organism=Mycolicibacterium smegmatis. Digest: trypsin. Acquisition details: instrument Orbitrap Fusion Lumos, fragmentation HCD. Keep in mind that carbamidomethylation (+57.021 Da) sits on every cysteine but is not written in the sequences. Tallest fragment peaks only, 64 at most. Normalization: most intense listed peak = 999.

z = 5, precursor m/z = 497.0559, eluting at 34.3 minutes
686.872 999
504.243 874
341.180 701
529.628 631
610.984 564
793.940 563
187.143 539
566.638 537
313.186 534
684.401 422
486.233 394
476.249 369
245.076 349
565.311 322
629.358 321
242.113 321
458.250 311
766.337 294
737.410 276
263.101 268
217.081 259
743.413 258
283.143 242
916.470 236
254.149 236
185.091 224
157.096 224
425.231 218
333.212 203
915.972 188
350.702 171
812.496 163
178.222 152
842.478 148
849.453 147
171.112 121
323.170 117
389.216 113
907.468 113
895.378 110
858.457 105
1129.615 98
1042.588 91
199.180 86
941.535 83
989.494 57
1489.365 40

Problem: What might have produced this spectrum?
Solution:
1. SPGVYFDETIDKSTEKTLHSVK, 99%

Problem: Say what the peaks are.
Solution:
- 157.096: a2
- 185.091: b2
- 217.081: int(DE-CO)
- 242.113: b3
- 245.076: int(DE)
- 254.149: int(PGV)
- 263.101: int(FD)
- 313.186: a4
- 323.170: b4-H2O
- 333.212: y3
- 341.180: b4
- 458.250: y12^3
- 476.249: a5
- 486.233: b5-H2O
- 504.243: b5
- 529.628: y14^3
- 565.311: y10^2
- 610.984: y16^3
- 629.358: y11^2
- 684.401: y6
- 686.872: y12^2
- 743.413: y13^2
- 766.337: b7
- 793.940: y14^2
- 812.496: y7
- 849.453: y15-H2O^2
- 858.457: y15^2
- 895.378: b8
- 915.972: y16^2
- 916.470: y16^2 isotope
- 941.535: y8
- 1042.588: y9
- 1129.615: y10

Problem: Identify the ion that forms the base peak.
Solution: mz=686.872; ion=y12^2; description=the last 12 residues (DKSTEKTLHSVK), charge 2+